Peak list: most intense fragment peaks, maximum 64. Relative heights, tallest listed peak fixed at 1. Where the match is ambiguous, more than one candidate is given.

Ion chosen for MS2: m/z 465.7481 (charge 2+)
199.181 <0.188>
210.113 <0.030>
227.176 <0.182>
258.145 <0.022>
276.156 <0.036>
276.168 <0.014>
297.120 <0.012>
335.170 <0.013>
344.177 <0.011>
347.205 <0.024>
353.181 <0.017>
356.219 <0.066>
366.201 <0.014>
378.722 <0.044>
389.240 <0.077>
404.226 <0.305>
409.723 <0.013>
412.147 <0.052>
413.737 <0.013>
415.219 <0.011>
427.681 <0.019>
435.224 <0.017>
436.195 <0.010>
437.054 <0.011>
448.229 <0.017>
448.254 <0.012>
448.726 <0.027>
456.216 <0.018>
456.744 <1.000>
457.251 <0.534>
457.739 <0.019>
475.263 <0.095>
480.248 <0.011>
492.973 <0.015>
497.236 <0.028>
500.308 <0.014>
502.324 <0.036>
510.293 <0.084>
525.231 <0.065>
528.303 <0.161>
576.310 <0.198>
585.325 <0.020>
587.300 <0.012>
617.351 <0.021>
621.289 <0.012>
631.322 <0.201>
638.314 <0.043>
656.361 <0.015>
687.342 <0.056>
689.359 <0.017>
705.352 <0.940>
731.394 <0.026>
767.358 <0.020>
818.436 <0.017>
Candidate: QANDIIEK (very strong)
Chemical formula: C39H67N11O15
Monoisotopic mass: 929.4818 Da
Explained intensity: 30%
Measured neutral mass: 929.482 Da
Order taken from the database: Q1-A2, E7-K8
Peak assignments: 258.145 [y2-H2O]; 276.156 [y2]; 297.120 [b3-NH3]; 356.219 [IIE internal]; 366.201 [y6++]; 389.240 [y3]; 412.147 [b4-NH3]; 456.744 [prec-H2O++]; 502.324 [y4]; 525.231 [b5-NH3]; 617.351 [y5]; 638.314 [b6-NH3]; 731.394 [y6]; 767.358 [b7-NH3]

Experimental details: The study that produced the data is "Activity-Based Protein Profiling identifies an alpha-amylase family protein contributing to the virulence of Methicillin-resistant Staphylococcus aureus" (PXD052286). The sample was taken from Staphylococcus aureus. Recorded for this sample: strain: USA300 JE2; material: cells; medium: tryptic soy agar with 100 mM MgCl2; time: 24 h growth; extract: streptavidin enrichment of probe-labelled proteins. Digestion of the proteins employed trypsin. Tandem mass spectra were obtained on LTQ Orbitrap by means of CID fragmentation.